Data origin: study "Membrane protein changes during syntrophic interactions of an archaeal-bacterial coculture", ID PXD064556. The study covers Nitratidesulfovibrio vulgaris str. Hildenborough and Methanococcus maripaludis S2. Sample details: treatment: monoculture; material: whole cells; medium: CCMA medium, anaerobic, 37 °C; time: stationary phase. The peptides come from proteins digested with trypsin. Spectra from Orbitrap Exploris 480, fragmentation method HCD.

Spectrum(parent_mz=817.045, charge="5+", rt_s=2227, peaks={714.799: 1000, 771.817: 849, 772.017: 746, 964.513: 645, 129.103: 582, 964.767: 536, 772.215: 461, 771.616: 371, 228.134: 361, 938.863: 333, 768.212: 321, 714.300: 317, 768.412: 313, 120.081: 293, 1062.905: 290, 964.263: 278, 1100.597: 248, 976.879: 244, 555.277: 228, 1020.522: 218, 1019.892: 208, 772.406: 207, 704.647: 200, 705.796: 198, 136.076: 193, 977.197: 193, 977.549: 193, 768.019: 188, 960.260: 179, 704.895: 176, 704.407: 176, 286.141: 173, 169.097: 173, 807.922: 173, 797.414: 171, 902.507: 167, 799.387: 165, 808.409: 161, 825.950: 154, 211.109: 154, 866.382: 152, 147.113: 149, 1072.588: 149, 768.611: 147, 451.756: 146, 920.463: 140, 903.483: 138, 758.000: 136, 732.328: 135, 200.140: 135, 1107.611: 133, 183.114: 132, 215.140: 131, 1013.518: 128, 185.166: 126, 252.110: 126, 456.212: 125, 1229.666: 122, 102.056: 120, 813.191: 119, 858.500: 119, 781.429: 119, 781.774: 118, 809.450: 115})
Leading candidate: LNPATGEVLEENPDFLKAGDAAIVKLM[+15.9949]PTKPLVMESVK
Estimated confidence: 90%
Modified residues: oxidation on M27
Chemical formula: C182H302N44O57S2
Explained peaks: 102.056 (E immonium) | 120.081 (F immonium) | 129.103 (y1-H2O) | 147.113 (y1) | 200.140 (a2) | 211.109 (b2-NH3) | 228.134 (b2) | 286.141 (internal GEV) | 451.756 (y8++) | 456.212 (internal PATGE) | 555.277 (internal PATGEV) | 771.616 (y36^5) | 771.817 (y36^5 isotope) | 772.017 (y36^5 2nd isotope) | 772.215 (y36^5 3rd isotope) | 858.500 (y15++) | 902.507 (y8) | 938.863 (y26+++) | 976.879 (y27+++) | 977.549 (y18-NH3++) | 1019.892 (y28+++) | 1062.905 (y29+++) | 1100.597 (y30+++) | 1107.611 (y21++)